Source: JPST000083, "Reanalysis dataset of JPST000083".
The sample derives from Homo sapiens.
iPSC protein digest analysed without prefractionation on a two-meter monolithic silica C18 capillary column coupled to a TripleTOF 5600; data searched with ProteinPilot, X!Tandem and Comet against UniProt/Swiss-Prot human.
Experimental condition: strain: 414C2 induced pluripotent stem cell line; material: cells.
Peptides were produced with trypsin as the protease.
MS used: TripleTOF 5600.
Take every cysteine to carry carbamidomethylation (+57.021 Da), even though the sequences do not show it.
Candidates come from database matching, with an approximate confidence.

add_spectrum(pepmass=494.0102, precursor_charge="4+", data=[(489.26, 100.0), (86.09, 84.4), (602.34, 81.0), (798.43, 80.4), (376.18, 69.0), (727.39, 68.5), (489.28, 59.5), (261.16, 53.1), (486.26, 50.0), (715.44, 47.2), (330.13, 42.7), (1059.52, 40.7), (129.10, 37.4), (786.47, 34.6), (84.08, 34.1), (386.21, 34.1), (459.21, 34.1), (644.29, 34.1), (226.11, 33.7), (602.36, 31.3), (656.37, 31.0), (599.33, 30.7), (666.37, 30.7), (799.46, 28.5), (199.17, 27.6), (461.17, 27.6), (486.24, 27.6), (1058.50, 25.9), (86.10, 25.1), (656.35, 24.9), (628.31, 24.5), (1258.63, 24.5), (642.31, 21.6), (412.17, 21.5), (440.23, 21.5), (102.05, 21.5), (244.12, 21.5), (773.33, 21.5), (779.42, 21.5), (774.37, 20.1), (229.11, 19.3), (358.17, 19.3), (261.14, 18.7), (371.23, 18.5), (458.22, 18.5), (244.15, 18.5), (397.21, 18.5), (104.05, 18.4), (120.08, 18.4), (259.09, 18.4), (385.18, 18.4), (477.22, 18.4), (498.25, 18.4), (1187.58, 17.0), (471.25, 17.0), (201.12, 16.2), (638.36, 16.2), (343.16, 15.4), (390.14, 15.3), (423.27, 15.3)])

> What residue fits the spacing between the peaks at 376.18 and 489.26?
They sit 113.08 apart, and that matches leucine or isoleucine (L/I) (residue mass 113.08).

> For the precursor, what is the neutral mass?
The calculation (m/z − 1.00728) × 4 returns 1972.012 Da.

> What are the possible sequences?
KIEDLGAAMEEALILDNK (prob. 99%)

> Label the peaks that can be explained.
y2: 261.16
y3: 376.18
y4: 489.26
y5: 602.34
y6: 715.44
y7: 786.47
b3: 371.23
b4: 486.26
b5: 599.33
b6: 656.37
b7: 727.39
b8: 798.43
b10: 1058.50
b11: 1187.58
y1-H2O: 129.10
y2-NH3: 244.12
y3-H2O: 358.17
y4-H2O: 471.25
b6-H2O: 638.36
internal EEA: 330.13
internal LDN: 343.16
immonium K-NH3: 84.08
immonium M: 104.05

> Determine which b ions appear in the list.
b3, b4, b5, b6, b7, b8, b10 and b11.

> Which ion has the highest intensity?
That peak, m/z 489.26, is y4: the last 4 residues (LDNK), charge 1+.

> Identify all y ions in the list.
y2, y3, y4, y5, y6 and y7.